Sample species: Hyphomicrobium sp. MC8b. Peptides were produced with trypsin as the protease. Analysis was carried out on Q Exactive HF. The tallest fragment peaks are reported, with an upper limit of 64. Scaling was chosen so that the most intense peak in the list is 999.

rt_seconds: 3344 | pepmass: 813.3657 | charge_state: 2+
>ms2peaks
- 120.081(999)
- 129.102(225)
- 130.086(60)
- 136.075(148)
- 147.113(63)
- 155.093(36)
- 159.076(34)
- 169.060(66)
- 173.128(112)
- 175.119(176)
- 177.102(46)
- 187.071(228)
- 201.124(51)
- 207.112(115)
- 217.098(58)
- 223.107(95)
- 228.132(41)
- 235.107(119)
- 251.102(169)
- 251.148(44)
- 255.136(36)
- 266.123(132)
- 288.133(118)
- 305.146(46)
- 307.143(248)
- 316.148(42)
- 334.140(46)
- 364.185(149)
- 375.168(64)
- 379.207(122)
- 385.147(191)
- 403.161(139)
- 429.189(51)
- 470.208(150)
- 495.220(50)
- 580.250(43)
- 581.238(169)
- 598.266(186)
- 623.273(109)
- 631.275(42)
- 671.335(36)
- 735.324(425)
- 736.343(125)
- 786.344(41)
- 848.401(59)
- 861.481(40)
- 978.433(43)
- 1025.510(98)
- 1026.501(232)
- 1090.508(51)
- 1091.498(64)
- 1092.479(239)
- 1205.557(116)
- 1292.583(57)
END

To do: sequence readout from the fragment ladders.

The 2+ precursor ion, m/z 813.3657, has neutral mass 1624.717 Da.

y-ion ladder, read starting at the C-terminus, from H2O plus a proton (19.018):
y1 147.113: +128.095 = K
y2 307.143: +160.030 = C(+57.02)
y3 470.208: +163.065 = Y
y4 598.266: +128.058 = Q
y5 735.324: +137.058 = H
y6 848.401: +113.077 = L/I
y8 1092.479: +244.078 = a gap, perhaps D + E, or M(+15.99) + P
y9 1205.557: +113.078 = L/I
y10 1292.583: +87.026 = S
Interval from the last y ion to the full peptide (MH+): 333.14 = a gap, perhaps F + W

b fragments, read from the N-terminus, starting with one proton (1.007):
b 187.071: +186.064 = a gap, perhaps W, or A + D, or E + G
b 334.140: +147.069 = F

Sequence with mass gaps: <gap 186.064>FSL<gap 244.078>LHQYC(cam)K. Leu and Ile weigh the same, so both are written L.

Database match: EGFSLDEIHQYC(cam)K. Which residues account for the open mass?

186.064: EG, 186.064 by calculation
244.078: DE, 244.070 by calculation
Total: 1624.719 Da calculated, 1624.717 Da from the precursor.

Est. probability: 0.99
Identified fragments: imm(F) (120.081); y(1)-H2O (129.102); y(1)-NH3 (130.086); imm(Y) (136.075); y(1) (147.113); a(2) (159.076); b(2)-H2O (169.060); int(SL-CO) (173.128); b(2) (187.071); int(SL) (201.124); int(FS-CO) (207.112); int(FS-H2O) (217.098); int(FS) (235.107); int(IH) (251.148); int(HQ) (266.123); y(2) (307.143); int(SLD) (316.148); b(3) (334.140); int(IHQ) (379.207); b(4)-H2O (403.161); int(HQY) (429.189); y(3) (470.208); int(DEIH) (495.220); y(4)-H2O (580.250); y(4)-NH3 (581.238); y(4) (598.266); b(6)-H2O (631.275); y(5) (735.324); y(6) (848.401); y(8) (1092.479); y(9) (1205.557); y(10) (1292.583)